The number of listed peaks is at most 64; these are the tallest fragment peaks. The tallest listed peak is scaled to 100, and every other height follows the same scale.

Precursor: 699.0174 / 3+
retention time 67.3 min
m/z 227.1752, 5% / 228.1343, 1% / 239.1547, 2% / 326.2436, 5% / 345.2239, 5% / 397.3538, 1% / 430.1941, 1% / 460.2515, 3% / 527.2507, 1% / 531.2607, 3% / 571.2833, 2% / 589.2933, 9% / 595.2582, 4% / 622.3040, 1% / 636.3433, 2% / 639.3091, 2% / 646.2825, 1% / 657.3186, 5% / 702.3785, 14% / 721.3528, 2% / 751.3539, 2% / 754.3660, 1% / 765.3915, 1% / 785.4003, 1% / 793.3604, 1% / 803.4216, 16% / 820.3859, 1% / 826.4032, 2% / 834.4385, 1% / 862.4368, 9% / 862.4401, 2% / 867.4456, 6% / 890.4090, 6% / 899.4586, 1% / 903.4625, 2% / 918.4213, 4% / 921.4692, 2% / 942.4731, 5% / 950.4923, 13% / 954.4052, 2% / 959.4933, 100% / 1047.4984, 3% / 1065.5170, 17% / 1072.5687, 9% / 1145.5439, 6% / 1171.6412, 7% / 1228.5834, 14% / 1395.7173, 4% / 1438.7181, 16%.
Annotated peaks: 1065.5170 is y9; 1438.7181 is y12; 803.4216 is y7; 1228.5834 is y10; 702.3785 is y6; 950.4923 is y8; 589.2933 is y5; 1145.5439 is b10; 657.3186 is b6; 345.2239 is y3; 460.2515 is y4; 1047.4984 is y9-H2O; 639.3091 is b6-H2O; 571.2833 is y5-H2O; 430.1941 is GDKE internal; 228.1343 is b2; 754.3660 is b7
Top hit: VQGDKEPIYDFTLEDLGR
Estimated confidence: confident
Modified residues: none
Elemental formula: C93H143N23O32
Monoisotopic mass: 2094.0269 Da
Precursor error: +1.6 ppm
Species: Chlamydomonas reinhardtii
Observed mass: 2094.030 Da
Order not fixed by the main ion series: V1-Q2, G3-E6, L16-R18
Likely co-fragmented peptide: LLVIPPELGYGAR, charge 2, m/z 699.41; its peaks: 227.1752 is b2; 326.2436 is b3; 636.3433 is y6; 765.3915 is y7; 862.4401 is y8; 959.4933 is y9; 1171.6412 is y11

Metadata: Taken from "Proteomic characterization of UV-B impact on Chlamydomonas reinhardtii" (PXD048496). The origin of the sample is Chlamydomonas reinhardtii. Recorded for this sample: material: cells, membrane-enriched pellet; treatment: UV-B; time: 16 h; medium: High Salt Medium. Protein cleavage by trypsin. MS/MS acquired on Q Exactive HF.